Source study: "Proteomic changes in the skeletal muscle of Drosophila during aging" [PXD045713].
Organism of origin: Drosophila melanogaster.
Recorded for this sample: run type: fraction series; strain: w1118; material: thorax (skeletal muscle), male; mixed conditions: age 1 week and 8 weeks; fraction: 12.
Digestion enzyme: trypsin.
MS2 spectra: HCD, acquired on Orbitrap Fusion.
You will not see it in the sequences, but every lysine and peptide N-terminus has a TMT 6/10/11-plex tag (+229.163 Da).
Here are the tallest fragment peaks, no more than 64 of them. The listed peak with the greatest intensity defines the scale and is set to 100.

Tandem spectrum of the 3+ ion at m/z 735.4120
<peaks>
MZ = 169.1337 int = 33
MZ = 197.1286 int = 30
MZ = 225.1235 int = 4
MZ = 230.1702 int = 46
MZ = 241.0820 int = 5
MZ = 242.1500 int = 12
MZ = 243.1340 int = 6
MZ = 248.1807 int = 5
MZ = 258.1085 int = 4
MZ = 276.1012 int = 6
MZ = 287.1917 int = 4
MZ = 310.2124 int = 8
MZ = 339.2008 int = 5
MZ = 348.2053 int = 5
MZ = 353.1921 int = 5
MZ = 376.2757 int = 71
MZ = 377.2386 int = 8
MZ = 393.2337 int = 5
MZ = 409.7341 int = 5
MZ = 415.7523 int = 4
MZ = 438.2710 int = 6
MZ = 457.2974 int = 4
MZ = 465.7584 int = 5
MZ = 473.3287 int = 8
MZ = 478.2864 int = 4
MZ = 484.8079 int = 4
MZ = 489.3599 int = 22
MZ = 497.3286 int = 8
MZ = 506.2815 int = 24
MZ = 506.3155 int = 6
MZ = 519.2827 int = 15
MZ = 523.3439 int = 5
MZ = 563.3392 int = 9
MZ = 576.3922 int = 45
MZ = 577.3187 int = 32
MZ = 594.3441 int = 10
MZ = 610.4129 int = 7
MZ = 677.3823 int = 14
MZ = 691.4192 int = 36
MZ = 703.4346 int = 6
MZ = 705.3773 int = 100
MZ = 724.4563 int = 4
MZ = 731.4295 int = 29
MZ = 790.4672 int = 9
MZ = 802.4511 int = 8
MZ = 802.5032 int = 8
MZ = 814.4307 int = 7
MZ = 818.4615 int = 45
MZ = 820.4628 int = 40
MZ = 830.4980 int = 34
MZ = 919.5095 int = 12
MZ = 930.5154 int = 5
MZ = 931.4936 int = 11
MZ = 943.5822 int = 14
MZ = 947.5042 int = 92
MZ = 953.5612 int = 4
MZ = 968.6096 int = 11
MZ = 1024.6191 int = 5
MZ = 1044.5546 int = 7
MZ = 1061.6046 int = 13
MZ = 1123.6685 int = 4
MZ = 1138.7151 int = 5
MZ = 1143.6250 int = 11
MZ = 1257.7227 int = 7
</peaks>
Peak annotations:
mz,ion
376.2757,y1
489.3599,y2
576.3922,y3
691.4192,y4
820.4628,y5
1061.6046,y7
1257.7227,y9
377.2386,b1
506.2815,b2
577.3187,b3
705.3773,b4
818.4615,b5
947.5042,b6
1044.5546,b7
1143.6250,b8
802.4511,y5-H2O
930.5154,y6-H2O
931.4936,y6-NH3
465.7584,y6-H2O++
478.2864,a2
677.3823,a4
790.4672,a5
919.5095,a6
169.1337,internal-PV-CO
197.1286,internal-PV
225.1235,internal-LE-H2O
242.1500,internal-QL
243.1340,internal-LE
258.1085,internal-QE
310.2124,internal-PVL
438.2710,internal-PVLQ
230.1702,tag ion
Likeliest peptide: FEAQLEPVLQEDSLK - 0.99
PTMs: only the fixed ones; Precursor error: -0.0 ppm; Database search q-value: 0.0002; Source protein: Conserved oligomeric Golgi complex subunit 2 (Cog2, Q9VF78); Position in protein: 394-408